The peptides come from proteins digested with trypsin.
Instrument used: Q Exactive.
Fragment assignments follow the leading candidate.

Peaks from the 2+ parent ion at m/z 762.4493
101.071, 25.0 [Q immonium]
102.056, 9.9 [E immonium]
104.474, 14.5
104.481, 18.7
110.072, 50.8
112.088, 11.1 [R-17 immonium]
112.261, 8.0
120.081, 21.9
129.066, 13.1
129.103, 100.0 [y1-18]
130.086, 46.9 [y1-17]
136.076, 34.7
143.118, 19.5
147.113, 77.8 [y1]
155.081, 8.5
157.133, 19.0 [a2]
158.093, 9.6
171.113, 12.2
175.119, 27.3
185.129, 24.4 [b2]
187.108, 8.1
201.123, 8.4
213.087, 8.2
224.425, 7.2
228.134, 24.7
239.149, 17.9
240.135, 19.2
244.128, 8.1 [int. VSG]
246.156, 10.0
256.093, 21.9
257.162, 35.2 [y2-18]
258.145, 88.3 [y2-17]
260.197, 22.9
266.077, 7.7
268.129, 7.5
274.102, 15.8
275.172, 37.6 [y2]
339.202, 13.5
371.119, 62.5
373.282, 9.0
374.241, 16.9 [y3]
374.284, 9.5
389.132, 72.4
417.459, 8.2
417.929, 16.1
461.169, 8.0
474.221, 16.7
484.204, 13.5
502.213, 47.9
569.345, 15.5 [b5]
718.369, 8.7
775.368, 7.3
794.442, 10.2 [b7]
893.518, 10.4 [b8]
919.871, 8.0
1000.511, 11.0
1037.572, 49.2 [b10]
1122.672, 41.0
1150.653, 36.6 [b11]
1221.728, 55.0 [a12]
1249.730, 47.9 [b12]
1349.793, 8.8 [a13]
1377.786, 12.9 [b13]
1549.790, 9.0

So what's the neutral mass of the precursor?
That works out to 1522.884 Da: (m/z − 1.00728) × 2.

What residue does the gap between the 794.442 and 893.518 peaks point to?
Spacing 99.076 -> valine (V), residue mass 99.068.

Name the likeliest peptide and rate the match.
IAEVRPQVSGIVQK 0.99

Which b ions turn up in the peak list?
b2, b5, b7, b8, b10, b11, b12 and b13.

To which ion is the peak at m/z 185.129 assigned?
m/z 185.129 is identified as b2, representing the first 2 residues (IA), charge 1+.

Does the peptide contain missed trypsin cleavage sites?
None.